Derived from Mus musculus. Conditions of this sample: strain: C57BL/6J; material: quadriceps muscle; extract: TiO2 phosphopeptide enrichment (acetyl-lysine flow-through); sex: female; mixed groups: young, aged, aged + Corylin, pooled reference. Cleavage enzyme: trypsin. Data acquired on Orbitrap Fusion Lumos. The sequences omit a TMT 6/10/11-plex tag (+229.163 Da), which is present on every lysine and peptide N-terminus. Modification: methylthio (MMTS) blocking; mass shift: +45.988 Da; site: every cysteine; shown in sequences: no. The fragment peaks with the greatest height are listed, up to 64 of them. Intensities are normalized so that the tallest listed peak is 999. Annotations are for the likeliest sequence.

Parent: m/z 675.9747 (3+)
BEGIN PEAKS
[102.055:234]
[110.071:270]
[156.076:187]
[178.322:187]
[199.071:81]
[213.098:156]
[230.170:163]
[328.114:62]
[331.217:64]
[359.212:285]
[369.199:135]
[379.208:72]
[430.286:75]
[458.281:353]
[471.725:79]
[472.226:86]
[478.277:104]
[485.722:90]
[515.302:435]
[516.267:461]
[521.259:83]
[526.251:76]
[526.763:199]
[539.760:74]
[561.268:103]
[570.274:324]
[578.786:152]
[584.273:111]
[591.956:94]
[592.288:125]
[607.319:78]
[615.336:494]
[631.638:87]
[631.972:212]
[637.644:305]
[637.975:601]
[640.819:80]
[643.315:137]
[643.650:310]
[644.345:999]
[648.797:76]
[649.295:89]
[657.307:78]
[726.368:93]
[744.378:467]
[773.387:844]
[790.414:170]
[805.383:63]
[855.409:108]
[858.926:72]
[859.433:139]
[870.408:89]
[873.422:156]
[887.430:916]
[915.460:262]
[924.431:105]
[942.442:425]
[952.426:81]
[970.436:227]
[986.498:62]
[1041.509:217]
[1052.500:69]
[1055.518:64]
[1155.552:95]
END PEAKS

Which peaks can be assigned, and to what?
y1 at 156.076, y2 at 213.098, y3 at 369.199, y4 at 516.267, y5 at 615.336, y6 at 744.378, y7 at 873.422, b1 at 359.212, b2 at 458.281, b3 at 515.302, b4 at 644.345, b5 at 773.387, b6 at 887.430, b7 at 986.498, y6-H2O at 726.368, y7-H2O at 855.409, y8-H3PO4 at 942.442, y8-H3PO4++ at 471.725, y9-H3PO4 at 1041.509, y9-H3PO4++ at 521.259, y10-H3PO4 at 1155.552, b6-NH3 at 870.408, b8-H3PO4 at 1055.518, a1 at 331.217, a2 at 430.286, a6 at 859.433, precursor-H3PO4+++ at 643.315, immonium E at 102.055, immonium H at 110.071, cleaved tag at 230.170, y8-H3PO4++ 13C at 472.226, precursor-H3PO4+++ 13C at 643.650

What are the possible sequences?
EVGEENVS(ph)EEVFRGH
Assignment confidence: 0.99

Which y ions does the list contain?
y1, y2, y3, y4, y5, y6 and y7.

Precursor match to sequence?
Calculation gives m/z 675.9754, hence an error of -1.0 ppm.

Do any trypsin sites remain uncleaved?
1 skipped, after R13.

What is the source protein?
Histidine-rich calcium-binding protein (Hrc, Q9WVE4), residues 97 to 111.